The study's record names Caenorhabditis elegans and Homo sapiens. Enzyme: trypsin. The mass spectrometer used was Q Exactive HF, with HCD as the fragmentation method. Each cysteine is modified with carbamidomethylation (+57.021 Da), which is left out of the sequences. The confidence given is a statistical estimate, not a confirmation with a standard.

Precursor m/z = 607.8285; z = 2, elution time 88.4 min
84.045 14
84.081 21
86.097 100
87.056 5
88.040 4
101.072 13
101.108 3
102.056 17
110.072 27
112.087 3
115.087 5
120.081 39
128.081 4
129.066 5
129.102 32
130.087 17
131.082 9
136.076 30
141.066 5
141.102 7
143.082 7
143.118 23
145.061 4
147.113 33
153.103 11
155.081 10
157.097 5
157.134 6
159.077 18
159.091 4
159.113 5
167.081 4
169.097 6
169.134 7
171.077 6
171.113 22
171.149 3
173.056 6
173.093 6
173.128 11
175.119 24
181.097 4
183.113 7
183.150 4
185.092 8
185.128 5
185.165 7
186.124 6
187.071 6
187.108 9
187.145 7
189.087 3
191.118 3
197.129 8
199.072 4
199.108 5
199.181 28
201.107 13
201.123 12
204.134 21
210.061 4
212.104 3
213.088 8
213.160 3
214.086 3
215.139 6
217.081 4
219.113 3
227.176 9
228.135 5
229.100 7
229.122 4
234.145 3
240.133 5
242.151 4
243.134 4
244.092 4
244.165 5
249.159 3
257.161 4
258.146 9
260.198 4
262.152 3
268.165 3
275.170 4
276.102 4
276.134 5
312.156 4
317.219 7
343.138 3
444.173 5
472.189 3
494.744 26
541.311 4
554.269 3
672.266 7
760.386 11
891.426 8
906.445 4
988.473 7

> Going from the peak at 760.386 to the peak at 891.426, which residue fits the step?
Taking the difference yields 131.040, in agreement with methionine (M), residue mass 131.040.

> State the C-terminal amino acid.
That is lysine (K).

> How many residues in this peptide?
11 residues.

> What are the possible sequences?
1) LLPMNEEAIGK | high, 99%

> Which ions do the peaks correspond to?
immonium E-H2O: 84.045
immonium K-NH3: 84.081
immonium L/I: 86.097
immonium N: 87.056
immonium K: 101.108
immonium E: 102.056
y1-H2O: 129.102
y1-NH3: 130.087
y1: 147.113
y2-H2O: 186.124
y2-NH3: 187.108
a2: 199.181
y2: 204.134
b2: 227.176
int(AIG): 242.151
y3: 317.219
int(NEEA): 444.173
int(PMNE): 472.189
y9^2: 494.744
int(PMNEEA): 672.266
y7: 760.386
y8: 891.426
y9: 988.473

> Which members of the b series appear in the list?
b2.

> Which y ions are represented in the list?
y1, y2, y3, y7, y8 and y9.